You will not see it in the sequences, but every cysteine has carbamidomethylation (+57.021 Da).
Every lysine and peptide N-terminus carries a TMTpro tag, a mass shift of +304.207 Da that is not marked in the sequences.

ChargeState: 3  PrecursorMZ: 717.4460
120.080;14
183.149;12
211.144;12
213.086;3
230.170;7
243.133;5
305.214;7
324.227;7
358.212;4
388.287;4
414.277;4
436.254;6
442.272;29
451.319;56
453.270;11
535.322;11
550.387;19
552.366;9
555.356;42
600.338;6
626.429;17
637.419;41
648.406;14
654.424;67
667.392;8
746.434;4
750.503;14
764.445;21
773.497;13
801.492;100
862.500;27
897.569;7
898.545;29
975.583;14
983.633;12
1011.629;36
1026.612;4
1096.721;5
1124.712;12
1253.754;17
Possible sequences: {"HLVFPLLEFLSVK": "high"}
Mods: only the fixed ones | Molecular formula: C93[13C]14H170N18[15N]4O23 | Calculated mass: 2149.3160 Da | Mass error: +0.1 ppm | Matched intensity: 83% | Backbone bonds with an ion: 12 of 12 | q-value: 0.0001 | Protein match: Eukaryotic translation initiation factor 3 subunit E (Eif3e, P60229) | Residues: 17-29 | Residues whose order the peaks leave open: none
Peak labels:
- b4, 801.492
- b3, 654.424
- y1, 451.319
- b2, 555.356
- y3, 637.419
- b6, 1011.629
- b5, 898.545
- b1, 442.272
- y2, 550.387
- a3, 626.429
- b8, 1253.754
- y4, 750.503
- immonium F, 120.080
- a4, 773.497
- a6, 983.633
- int(PL), 211.144
- int(PL-CO), 183.149
- b7, 1124.712
- int(PLLE), 453.270
- int(PLL), 324.227
- y5, 897.569
- tag ion, 305.214
- int(PLLEF), 600.338
- int(LE), 243.133
- a7, 1096.721
- int(FPL), 358.212
- y6, 1026.612
- a1, 414.277
Probably co-isolated: MVLVDLPGVINTVTSGMAPDTK, 4+, precursor 717.40. Ions: b2 535.322, y2 552.366, b3 648.406, y3 667.392, y4 764.445, b5 862.500, b6 975.583

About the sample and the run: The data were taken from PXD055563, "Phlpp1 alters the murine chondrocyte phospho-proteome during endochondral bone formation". Organism(s): Mus musculus. Recorded for this sample: material: chondrocytes; extract: total protein (unenriched); fraction: 12. Cleaved with trypsin. The instrument used was Orbitrap Fusion Lumos.